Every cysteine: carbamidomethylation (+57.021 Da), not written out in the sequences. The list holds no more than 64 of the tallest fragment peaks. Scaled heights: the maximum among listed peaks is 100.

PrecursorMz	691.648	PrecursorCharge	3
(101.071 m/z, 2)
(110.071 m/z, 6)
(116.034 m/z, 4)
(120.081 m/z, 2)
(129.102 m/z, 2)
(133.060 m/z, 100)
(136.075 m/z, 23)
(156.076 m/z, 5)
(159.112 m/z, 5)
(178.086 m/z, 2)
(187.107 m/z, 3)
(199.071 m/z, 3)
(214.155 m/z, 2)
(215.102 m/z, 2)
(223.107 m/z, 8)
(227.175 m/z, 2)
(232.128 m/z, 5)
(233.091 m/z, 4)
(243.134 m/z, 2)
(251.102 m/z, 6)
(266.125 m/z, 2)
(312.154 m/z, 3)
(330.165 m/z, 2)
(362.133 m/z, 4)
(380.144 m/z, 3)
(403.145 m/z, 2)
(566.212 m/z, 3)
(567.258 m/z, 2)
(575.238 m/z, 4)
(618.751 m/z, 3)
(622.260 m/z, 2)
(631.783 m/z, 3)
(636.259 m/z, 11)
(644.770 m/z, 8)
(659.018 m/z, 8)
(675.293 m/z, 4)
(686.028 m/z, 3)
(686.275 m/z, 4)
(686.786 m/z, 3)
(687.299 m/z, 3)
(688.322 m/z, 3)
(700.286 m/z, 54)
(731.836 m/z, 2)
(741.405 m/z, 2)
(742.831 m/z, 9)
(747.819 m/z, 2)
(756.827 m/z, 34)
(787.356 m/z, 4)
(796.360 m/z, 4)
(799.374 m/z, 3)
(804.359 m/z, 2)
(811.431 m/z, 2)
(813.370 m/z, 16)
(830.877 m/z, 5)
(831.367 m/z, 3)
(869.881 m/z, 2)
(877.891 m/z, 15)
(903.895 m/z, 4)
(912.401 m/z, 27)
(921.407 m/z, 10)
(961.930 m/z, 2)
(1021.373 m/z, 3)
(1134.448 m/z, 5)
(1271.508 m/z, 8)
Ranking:
1. YSEADASHCIHQILESVN (very strong)
Modified residues: only the fixed ones | Calculated monoisotopic mass: 2071.9269 Da | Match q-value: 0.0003 | Protein match: Calcium/calmodulin-dependent protein kinase type II subunit gamma (CAMK2G, Q13555) | Taxon: Homo sapiens | Precursor neutral mass: 2071.922 Da
Ion assignments:
101.071: imm(Q)
110.071: imm(H)
116.034: y1-NH3
133.060: y1
136.075: imm(Y)
159.112: SV-CO internal
187.107: SV internal
215.102: y2-NH3
223.107: a2
227.175: IL internal
232.128: y2
233.091: b2-H2O
243.134: LE internal
251.102: b2
266.125: HQ internal
312.154: LES-H2O internal
330.165: LES internal
362.133: b3-H2O
380.144: b3
403.145: SEAD internal
566.212: b5
636.259: b11^2+
700.286: b12^2+
747.819: b13-H2O^2+
756.827: b13^2+
804.359: b14-H2O^2+
813.370: b14^2+
877.891: b15^2+
912.401: b16-H2O^2+
921.407: b16^2+
961.930: b17-H2O^2+
1021.373: b9
1134.448: b10
1271.508: b11

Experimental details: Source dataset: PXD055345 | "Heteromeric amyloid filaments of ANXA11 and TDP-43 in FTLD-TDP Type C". Source organism: Homo sapiens. Sample conditions: material: prefrontal cortex, sarkosyl-insoluble filament extract; clinical group: FTLD-TDP type C; extract: sarkosyl-insoluble, chymotrypsin digest; fraction: 5. For digestion, chymotrypsin was used. Run on Q Exactive Plus, fragmented with HCD.